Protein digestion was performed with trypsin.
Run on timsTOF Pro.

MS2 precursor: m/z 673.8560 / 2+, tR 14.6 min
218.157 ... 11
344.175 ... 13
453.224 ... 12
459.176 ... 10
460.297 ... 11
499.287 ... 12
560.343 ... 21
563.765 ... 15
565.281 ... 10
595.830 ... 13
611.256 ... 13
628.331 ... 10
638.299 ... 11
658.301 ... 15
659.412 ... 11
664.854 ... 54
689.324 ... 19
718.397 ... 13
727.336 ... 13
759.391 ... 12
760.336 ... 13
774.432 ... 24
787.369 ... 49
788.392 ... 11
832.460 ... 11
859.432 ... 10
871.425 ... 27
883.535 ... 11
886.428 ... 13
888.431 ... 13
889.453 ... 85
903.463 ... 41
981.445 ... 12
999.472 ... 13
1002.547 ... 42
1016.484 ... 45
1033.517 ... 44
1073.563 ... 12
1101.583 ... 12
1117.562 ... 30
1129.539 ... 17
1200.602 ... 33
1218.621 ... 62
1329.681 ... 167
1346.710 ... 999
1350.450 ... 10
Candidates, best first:
#1 KTDIDDVTQLAK - 0.99
Chemical formula: C57H99N15O22
Calculated monoisotopic mass: 1345.7089 Da
Bonds covered: 11 of 11
Order taken from the database: none
Marked peaks:
- 560.343: y5
- 565.281: b10++
- 659.412: y6
- 664.854: prec-H2O++
- 774.432: y7
- 787.369: b7
- 888.431: b8
- 889.453: y8
- 999.472: b9-NH3
- 1002.547: y9
- 1016.484: b9
- 1117.562: y10
- 1200.602: b11
- 1218.621: y11
- 1346.710: prec